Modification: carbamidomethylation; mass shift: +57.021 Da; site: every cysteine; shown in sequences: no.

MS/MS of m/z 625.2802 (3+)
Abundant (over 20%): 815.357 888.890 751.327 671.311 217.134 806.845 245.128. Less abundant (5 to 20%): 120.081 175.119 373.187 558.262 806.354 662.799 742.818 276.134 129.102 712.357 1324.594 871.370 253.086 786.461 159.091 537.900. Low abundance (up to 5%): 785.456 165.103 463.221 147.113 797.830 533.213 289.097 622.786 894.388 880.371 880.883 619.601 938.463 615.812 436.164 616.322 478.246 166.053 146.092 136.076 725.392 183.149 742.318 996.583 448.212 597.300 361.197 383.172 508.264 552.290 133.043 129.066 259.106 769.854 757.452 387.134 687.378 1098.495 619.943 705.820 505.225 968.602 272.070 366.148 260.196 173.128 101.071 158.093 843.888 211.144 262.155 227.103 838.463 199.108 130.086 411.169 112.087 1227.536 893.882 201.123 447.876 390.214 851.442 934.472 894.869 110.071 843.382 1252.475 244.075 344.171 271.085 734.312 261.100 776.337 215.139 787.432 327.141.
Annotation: 101.071 imm Q, 112.087 imm R-NH3, 120.081 imm F, 133.043 imm C(cam), 158.093 y1-NH3, 159.091 imm W, 175.119 y1, 199.108 internal-PE-CO, 217.134 a2, 227.103 internal-PE, 245.128 b2, 261.100 internal-QC-CO, 276.134 internal-FQ, 289.097 internal-QC, 344.171 y2-NH3, 361.197 y2, 373.187 b3, 387.134 internal-CPE, 436.164 internal-FQC, 478.246 y7^2, 505.225 a4, 508.264 y3, 533.213 b4, 558.262 y8^2, 619.601 precursor-NH3^3, 622.786 y9^2, 662.799 y10-NH3^2, 671.311 y10^2, 712.357 y5, 742.318 y11-H2O^2, 742.818 y11-NH3^2, 751.327 y11^2, 806.354 y12-H2O^2, 806.845 y12-NH3^2, 815.357 y12^2, 880.371 y13-NH3^2, 888.890 y13^2, 938.463 y7-NH3, 1098.495 y8-NH3, 1227.536 y9-NH3, 1324.594 y10-NH3
Candidate sequences:
- PFQCPECSRGFFWR: near certain, 99%
PTMs: only the fixed ones
Chemical formula: C85H116N24O21S2
Monoisotopic mass: 1872.8188 Da
Neutral mass: 1872.819 Da
Residues whose order the peaks leave open: S8-R9, G10-F11

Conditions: Sample details: run type: standard. Fragmentation technique: HCD. The peptides are synthetic standards.